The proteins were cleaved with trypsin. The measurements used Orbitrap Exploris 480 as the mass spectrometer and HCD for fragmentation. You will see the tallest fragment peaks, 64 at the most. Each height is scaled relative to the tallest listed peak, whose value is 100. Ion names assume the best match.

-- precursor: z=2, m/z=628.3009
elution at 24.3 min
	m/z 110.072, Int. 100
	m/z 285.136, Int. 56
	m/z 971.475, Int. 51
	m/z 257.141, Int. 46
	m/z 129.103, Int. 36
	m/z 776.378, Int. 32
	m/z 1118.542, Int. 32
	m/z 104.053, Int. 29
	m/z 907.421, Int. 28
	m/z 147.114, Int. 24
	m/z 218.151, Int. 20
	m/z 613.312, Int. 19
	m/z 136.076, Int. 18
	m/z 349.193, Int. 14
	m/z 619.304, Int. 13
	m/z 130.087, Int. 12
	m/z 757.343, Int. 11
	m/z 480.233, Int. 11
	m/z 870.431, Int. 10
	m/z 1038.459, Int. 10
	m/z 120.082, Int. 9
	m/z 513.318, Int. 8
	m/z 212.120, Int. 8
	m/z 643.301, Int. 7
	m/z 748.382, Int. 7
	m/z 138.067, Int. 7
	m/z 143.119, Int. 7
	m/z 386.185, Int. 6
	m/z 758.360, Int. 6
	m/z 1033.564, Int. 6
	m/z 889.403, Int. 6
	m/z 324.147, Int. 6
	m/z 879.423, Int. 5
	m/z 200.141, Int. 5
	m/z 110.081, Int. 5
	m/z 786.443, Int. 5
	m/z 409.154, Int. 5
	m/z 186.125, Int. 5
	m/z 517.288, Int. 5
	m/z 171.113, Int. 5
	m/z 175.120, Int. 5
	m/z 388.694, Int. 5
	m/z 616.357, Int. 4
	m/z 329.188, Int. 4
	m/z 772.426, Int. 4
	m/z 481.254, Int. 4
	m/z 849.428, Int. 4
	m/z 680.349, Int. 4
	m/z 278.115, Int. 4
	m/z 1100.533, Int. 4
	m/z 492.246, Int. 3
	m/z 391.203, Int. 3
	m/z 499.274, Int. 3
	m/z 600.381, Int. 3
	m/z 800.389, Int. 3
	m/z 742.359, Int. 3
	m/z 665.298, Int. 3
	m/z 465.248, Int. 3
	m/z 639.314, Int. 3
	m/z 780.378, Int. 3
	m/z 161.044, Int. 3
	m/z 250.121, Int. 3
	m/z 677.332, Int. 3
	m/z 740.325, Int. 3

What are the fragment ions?
147.114 [y1+ +K] | 218.151 [y2+ +A] | 349.193 [y3+ +M] | 480.233 [y4+ +M] | 643.301 [y5+ +Y] | 757.343 [y6+ +N] | 870.431 [y7+ +I] | 971.475 [y8+ +T] | 1118.542 [y9+ +F] | 285.136 [b2+ +HF] | 386.185 [b3+ +T] | 499.274 [b4+ +I] | 613.312 [b5+ +N] | 776.378 [b6+ +Y] | 388.694 [b6++] | 907.421 [b7+ +M] | 1038.459 [b8+ +M] | 129.103 [y1-H2O+] | 130.087 [y1-NH3+] | 200.141 [y2-H2O+] | 740.325 [y6-NH3+] | 1100.533 [y9-H2O+] | 481.254 [b4-H2O+] | 758.360 [b6-H2O+] | 889.403 [b7-H2O+] | 257.141 [a2+] | 748.382 [a6+] | 879.423 [a7+] | 619.304 [precursor-H2O++] | 250.121 [NY-CO internal] | 278.115 [NY internal] | 391.203 [INY internal] | 409.154 [NYM internal] | 492.246 [TINY internal] | 104.053 [imm M] | 110.072 [imm H] | 120.082 [imm F] | 136.076 [imm Y]

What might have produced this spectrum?
1. HFTINYMMAK	0.90

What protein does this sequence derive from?
Tyrosine--tRNA ligase (tyrS, A0A4P6HU74, Solidesulfovibrio carbinolicus), residues 142 to 151.

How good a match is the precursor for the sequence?
By calculation the m/z is 628.3017, which means an error of -1.3 ppm.